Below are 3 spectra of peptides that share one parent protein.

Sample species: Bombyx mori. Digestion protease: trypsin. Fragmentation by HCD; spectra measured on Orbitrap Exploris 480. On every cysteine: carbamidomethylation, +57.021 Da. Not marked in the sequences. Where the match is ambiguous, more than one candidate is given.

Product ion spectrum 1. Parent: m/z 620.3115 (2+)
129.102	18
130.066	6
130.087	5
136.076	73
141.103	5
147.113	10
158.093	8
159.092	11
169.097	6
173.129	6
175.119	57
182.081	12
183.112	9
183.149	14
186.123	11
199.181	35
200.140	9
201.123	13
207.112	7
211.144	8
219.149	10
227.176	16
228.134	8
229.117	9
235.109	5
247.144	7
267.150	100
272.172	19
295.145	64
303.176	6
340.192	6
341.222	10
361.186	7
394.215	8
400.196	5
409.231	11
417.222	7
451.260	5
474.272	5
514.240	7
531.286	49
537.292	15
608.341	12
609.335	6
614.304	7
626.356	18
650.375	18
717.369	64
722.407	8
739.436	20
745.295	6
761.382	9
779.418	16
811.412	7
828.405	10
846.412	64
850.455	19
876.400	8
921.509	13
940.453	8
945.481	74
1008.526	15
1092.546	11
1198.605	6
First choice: FFVEWGLADR, 99%
Peak labels:
129.102	18	unknown
130.066	6	unknown
130.087	5	unknown
136.076	73	unknown
141.103	5	unknown
147.113	10	unknown
158.093	8	y1-NH3
159.092	11	immonium W
169.097	6	unknown
173.129	6	unknown
175.119	57	y1
182.081	12	unknown
183.112	9	unknown
183.149	14	unknown
186.123	11	unknown
199.181	35	unknown
200.140	9	unknown
201.123	13	VE-CO internal
207.112	7	unknown
211.144	8	unknown
219.149	10	FV-CO internal
227.176	16	unknown
228.134	8	unknown
229.117	9	VE internal
235.109	5	unknown
247.144	7	FV internal
267.150	100	a2
272.172	19	unknown
295.145	64	b2
303.176	6	unknown
340.192	6	unknown
341.222	10	unknown
361.186	7	y3
394.215	8	b3
400.196	5	unknown
409.231	11	unknown
417.222	7	unknown
451.260	5	unknown
474.272	5	y4
514.240	7	unknown
531.286	49	y5
537.292	15	unknown
608.341	12	unknown
609.335	6	unknown
614.304	7	unknown
626.356	18	unknown
650.375	18	unknown
717.369	64	y6
722.407	8	unknown
739.436	20	unknown
745.295	6	unknown
761.382	9	unknown
779.418	16	unknown
811.412	7	unknown
828.405	10	y7-H2O
846.412	64	y7
850.455	19	unknown
876.400	8	unknown
921.509	13	unknown
940.453	8	unknown
945.481	74	y8
1008.526	15	unknown
1092.546	11	y9
1198.605	6	unknown

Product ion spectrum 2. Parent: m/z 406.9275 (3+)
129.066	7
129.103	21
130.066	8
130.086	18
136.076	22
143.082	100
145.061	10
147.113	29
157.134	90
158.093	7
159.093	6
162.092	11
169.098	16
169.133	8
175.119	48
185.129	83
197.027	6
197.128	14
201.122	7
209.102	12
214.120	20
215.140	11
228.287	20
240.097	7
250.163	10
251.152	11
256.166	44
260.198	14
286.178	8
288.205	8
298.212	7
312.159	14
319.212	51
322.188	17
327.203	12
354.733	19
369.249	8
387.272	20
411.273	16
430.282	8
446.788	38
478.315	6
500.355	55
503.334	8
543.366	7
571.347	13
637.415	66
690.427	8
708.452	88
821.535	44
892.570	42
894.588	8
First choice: AAALALAHLVLR, 99%
Peak labels:
129.066	7	unknown
129.103	21	unknown
130.066	8	unknown
130.086	18	unknown
136.076	22	unknown
143.082	100	b2
145.061	10	unknown
147.113	29	unknown
157.134	90	AL-CO internal
158.093	7	y1-NH3
159.093	6	unknown
162.092	11	unknown
169.098	16	unknown
169.133	8	unknown
175.119	48	y1
185.129	83	AL internal
197.027	6	unknown
197.128	14	unknown
201.122	7	unknown
209.102	12	AH internal
214.120	20	b3
215.140	11	unknown
228.287	20	unknown
240.097	7	unknown
250.163	10	unknown
251.152	11	HL internal
256.166	44	AAL internal
260.198	14	unknown
286.178	8	unknown
288.205	8	y2
298.212	7	LAL internal
312.159	14	unknown
319.212	51	y5^2+
322.188	17	LAH internal
327.203	12	b4
354.733	19	y6^2+
369.249	8	ALAL internal
387.272	20	y3
411.273	16	y7^2+
430.282	8	unknown
446.788	38	y8^2+
478.315	6	unknown
500.355	55	y4
503.334	8	y9^2+
543.366	7	unknown
571.347	13	unknown
637.415	66	y5
690.427	8	unknown
708.452	88	y6
821.535	44	y7
892.570	42	y8
894.588	8	unknown

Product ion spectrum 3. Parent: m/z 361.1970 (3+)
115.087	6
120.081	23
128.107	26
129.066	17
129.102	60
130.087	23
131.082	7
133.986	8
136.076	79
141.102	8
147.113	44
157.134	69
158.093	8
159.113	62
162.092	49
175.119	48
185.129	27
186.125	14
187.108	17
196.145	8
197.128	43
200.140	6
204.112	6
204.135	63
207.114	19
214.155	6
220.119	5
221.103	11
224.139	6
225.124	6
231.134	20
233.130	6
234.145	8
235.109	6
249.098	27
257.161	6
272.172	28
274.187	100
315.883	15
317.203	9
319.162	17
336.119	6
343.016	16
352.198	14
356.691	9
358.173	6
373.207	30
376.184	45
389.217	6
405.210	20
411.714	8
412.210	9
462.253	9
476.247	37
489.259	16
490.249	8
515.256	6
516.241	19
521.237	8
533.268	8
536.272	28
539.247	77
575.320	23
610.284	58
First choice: QIQHVSDVR, 99%
Peak labels:
115.087	6	unknown
120.081	23	unknown
128.107	26	unknown
129.066	17	unknown
129.102	60	unknown
130.087	23	unknown
131.082	7	unknown
133.986	8	unknown
136.076	79	unknown
141.102	8	unknown
147.113	44	unknown
157.134	69	unknown
158.093	8	y1-NH3
159.113	62	unknown
162.092	49	unknown
175.119	48	y1
185.129	27	unknown
186.125	14	unknown
187.108	17	unknown
196.145	8	unknown
197.128	43	unknown
200.140	6	unknown
204.112	6	unknown
204.135	63	unknown
207.114	19	unknown
214.155	6	a2
220.119	5	unknown
221.103	11	unknown
224.139	6	b2-H2O
225.124	6	b2-NH3
231.134	20	unknown
233.130	6	unknown
234.145	8	unknown
235.109	6	unknown
249.098	27	unknown
257.161	6	y2-NH3
272.172	28	unknown
274.187	100	y2
315.883	15	unknown
317.203	9	unknown
319.162	17	unknown
336.119	6	unknown
343.016	16	unknown
352.198	14	b3-H2O
356.691	9	y6^2+
358.173	6	unknown
373.207	30	unknown
376.184	45	unknown
389.217	6	y3
405.210	20	unknown
411.714	8	y7-H2O^2+
412.210	9	y7-NH3^2+
462.253	9	unknown
476.247	37	y4
489.259	16	b4-H2O
490.249	8	unknown
515.256	6	unknown
516.241	19	unknown
521.237	8	unknown
533.268	8	unknown
536.272	28	unknown
539.247	77	unknown
575.320	23	y5
610.284	58	unknown

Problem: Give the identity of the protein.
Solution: TOG domain-containing protein (A0A8R2LZP2).